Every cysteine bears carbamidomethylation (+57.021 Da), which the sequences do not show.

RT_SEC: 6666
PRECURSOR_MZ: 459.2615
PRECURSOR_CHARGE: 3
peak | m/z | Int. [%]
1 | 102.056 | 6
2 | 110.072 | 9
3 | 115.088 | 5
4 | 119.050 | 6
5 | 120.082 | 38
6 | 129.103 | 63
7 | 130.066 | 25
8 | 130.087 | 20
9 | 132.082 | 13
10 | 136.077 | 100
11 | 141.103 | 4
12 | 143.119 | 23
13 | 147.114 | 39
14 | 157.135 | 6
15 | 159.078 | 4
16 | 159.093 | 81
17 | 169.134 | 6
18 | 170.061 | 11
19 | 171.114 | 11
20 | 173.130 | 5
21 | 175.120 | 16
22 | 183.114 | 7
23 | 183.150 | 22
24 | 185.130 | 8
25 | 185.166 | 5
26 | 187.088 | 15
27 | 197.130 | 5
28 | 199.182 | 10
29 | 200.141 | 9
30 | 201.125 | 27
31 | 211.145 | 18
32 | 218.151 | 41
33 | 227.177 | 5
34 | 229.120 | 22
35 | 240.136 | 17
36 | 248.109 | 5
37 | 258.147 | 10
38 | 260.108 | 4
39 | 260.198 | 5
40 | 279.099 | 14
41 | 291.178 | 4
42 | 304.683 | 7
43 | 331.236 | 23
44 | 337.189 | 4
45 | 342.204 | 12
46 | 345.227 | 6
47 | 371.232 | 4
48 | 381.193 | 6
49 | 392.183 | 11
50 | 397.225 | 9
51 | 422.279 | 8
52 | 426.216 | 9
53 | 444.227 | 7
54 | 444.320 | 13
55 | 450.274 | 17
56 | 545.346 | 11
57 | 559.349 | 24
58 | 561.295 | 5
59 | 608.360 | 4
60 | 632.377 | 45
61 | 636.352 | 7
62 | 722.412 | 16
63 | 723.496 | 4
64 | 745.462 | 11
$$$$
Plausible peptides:
1. EKPLWYDIIAK, probability 99%
PTMs: none | Mass error: +5.8 ppm | Explained intensity: 65% | Backbone bonds with an ion: 7 of 10 | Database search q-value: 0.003 | Precursor neutral mass: 1374.763 Da | Residues the ladder does not order: E1-K2, P3-W5
Peak identities: 102.056 [a1], 129.103 [y1-H2O], 130.087 [y1-NH3], 136.077 [Imm-Y], 147.114 [y1], 157.135 [internal-IA-CO], 159.093 [Imm-W], 183.150 [internal-PL-CO], 185.130 [internal-IA], 199.182 [internal-II-CO], 200.141 [y2-H2O], 201.125 [y2-NH3], 211.145 [internal-PL], 218.151 [y2], 227.177 [internal-II], 229.120 [internal-DI], 240.136 [b2-H2O], 258.147 [b2], 279.099 [internal-YD], 331.236 [y3], 337.189 [b3-H2O], 342.204 [internal-DII], 392.183 [internal-YDI], 397.225 [internal-PLW], 444.320 [y4], 450.274 [b4-H2O], 559.349 [y5], 636.352 [b5-H2O], 722.412 [y6]

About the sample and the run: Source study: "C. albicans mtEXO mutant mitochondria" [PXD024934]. Derived from Candida albicans. Proteolysis: trypsin. Mass spectrometer: LTQ Orbitrap Elite. Fragmentation method: HCD.